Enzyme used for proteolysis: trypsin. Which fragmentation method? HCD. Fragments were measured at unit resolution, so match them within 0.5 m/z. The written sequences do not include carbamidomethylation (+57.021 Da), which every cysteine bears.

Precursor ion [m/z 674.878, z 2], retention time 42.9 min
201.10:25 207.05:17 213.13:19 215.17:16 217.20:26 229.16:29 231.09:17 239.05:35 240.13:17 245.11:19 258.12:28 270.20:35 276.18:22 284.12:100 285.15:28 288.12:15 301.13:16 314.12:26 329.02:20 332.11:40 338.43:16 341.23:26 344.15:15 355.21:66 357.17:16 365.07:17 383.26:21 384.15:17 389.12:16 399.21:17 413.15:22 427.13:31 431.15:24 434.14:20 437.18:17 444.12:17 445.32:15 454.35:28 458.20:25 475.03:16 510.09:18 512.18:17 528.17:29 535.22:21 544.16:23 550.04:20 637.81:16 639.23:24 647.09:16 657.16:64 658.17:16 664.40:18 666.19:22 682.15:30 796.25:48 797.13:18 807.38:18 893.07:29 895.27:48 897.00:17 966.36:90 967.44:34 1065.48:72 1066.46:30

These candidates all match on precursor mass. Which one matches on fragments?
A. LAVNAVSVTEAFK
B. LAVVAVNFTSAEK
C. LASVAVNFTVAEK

Answer B: LAVVAVNFTSAEK.

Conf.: almost certain, 99%
Matched peaks:
y(2) +EK: 276.18
y(4) +SA: 434.14
y(6) +FT: 682.15
y(7) +N: 796.25
y(8) +V: 895.27
y(9) +A: 966.36
y(10) +V: 1065.48
b(3) +LAV: 284.12
b(4) +V: 383.26
b(4)-H2O: 365.07
a(4): 355.21
y(5) or b(6)-H2O: 535.22
y(7) 13C: 797.13
y(9) 13C: 967.44
y(10) 13C: 1066.46